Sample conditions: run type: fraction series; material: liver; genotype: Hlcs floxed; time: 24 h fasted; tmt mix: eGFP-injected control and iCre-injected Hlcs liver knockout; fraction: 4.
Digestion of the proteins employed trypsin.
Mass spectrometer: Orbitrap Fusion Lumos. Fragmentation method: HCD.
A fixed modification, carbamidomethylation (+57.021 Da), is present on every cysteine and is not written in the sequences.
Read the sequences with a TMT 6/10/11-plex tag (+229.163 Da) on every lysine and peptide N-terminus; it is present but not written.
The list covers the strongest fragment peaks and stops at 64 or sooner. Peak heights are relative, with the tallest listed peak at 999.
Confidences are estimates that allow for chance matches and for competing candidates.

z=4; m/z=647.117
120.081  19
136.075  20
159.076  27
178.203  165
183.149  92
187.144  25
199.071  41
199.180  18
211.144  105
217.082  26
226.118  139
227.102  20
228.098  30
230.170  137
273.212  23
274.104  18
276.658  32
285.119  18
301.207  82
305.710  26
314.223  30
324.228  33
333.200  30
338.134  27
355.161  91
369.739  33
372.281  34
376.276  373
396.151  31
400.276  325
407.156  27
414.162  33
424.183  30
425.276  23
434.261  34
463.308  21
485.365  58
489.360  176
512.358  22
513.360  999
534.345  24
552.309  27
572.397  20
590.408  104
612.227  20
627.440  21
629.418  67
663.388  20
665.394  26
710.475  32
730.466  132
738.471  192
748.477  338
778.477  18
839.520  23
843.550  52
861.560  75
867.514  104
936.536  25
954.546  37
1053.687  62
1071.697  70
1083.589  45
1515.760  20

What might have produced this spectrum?
AVLPQESEGSGTEPLITGTLK (very strong)

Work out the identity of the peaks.
513.360 b3, 376.276 y1, 748.477 y5, 400.276 b2, 738.471 b5, 489.360 y2, 226.118 PQ internal, 230.170 intact tag, 730.466 y5-H2O, 211.144 LP internal, 590.408 y3, 867.514 b6, 183.149 LP-CO internal, 355.161 PQE internal, 301.207 b1, 861.560 y6, 1071.697 y8, 629.418 y4-H2O, 1053.687 y8-H2O, 485.365 a3, 843.550 y6-H2O, 1083.589 b8, 199.071 ES-H2O internal, 954.546 b7, 372.281 a2, 324.228 PLI internal, 710.475 a5, 159.076 GT internal, 217.082 ES internal, 936.536 b7-H2O, 839.520 a6, 425.276 PLIT internal, 273.212 a1, 227.102 EP internal, 572.397 y3-H2O, 274.104 SEG internal

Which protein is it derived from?
Protein AMBP (Ambp, Q07456), residues 205 to 225.

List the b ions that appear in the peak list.
b1, b2, b3, b5, b6, b7 and b8.

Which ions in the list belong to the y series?
y1, y2, y3, y5, y6 and y8.